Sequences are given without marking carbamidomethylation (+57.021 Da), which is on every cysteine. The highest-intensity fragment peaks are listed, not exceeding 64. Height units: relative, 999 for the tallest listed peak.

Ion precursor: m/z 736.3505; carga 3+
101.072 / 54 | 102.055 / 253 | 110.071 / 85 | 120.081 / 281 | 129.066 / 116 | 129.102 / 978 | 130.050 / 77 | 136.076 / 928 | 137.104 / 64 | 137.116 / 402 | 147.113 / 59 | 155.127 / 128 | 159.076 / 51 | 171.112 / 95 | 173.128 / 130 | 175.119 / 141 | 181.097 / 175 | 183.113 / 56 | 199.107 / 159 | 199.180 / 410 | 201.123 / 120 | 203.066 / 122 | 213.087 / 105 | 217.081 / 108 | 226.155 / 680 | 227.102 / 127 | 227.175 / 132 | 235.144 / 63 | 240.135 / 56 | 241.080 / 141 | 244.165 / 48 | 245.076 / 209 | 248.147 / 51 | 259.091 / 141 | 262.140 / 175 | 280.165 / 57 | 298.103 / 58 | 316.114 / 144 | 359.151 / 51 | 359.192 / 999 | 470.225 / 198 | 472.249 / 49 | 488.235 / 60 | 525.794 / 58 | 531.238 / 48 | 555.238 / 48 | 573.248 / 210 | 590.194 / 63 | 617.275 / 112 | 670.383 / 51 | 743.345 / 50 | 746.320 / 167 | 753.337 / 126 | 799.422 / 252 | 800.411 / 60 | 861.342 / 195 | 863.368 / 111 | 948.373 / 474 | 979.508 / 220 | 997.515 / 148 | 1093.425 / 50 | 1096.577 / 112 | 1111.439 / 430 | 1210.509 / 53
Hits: {"LLKEGEEPTVYSDEEEPKD": "99%"}
Mods: none
Elemental formula: C95H147N21O39
Calculated mass: 2206.0165 Da
From protein: Membrane-associated progesterone receptor component 1 (PGRMC1, O00264)
Location: 170-188
Marked peaks:
101.072 / 54 (?) | 102.055 / 253 (immonium E) | 110.071 / 85 (?) | 120.081 / 281 (?) | 129.066 / 116 (?) | 129.102 / 978 (?) | 130.050 / 77 (?) | 136.076 / 928 (immonium Y) | 137.104 / 64 (?) | 137.116 / 402 (?) | 147.113 / 59 (?) | 155.127 / 128 (?) | 159.076 / 51 (?) | 171.112 / 95 (internal PT-CO) | 173.128 / 130 (internal TV-CO) | 175.119 / 141 (?) | 181.097 / 175 (internal PT-H2O) | 183.113 / 56 (internal TV-H2O) | 199.107 / 159 (internal PT) | 199.180 / 410 (a2) | 201.123 / 120 (internal TV) | 203.066 / 122 (internal SD) | 213.087 / 105 (?) | 217.081 / 108 (internal DE-CO) | 226.155 / 680 (internal PK) | 227.102 / 127 (internal EP) | 227.175 / 132 (b2) | 235.144 / 63 (?) | 240.135 / 56 (?) | 241.080 / 141 (internal EE-H2O) | 244.165 / 48 (?) | 245.076 / 209 (internal DE) | 248.147 / 51 (?) | 259.091 / 141 (internal EE) | 262.140 / 175 (y2) | 280.165 / 57 (?) | 298.103 / 58 (internal EGE-H2O) | 316.114 / 144 (internal EGE) | 359.151 / 51 (?) | 359.192 / 999 (y3) | 470.225 / 198 (y4-H2O) | 472.249 / 49 (?) | 488.235 / 60 (y4) | 525.794 / 58 (?) | 531.238 / 48 (?) | 555.238 / 48 (?) | 573.248 / 210 (?) | 590.194 / 63 (?) | 617.275 / 112 (y5) | 670.383 / 51 (b6) | 743.345 / 50 (?) | 746.320 / 167 (y6) | 753.337 / 126 (?) | 799.422 / 252 (b7) | 800.411 / 60 (?) | 861.342 / 195 (y7) | 863.368 / 111 (?) | 948.373 / 474 (y8) | 979.508 / 220 (b9-H2O) | 997.515 / 148 (b9) | 1093.425 / 50 (y9-H2O) | 1096.577 / 112 (b10) | 1111.439 / 430 (y9) | 1210.509 / 53 (y10)

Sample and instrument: Species of origin: Homo sapiens. The sample: material: breast tumour tissue (FFPE) spiked with super-SILAC mix. The technique used to fragment the peptides was HCD.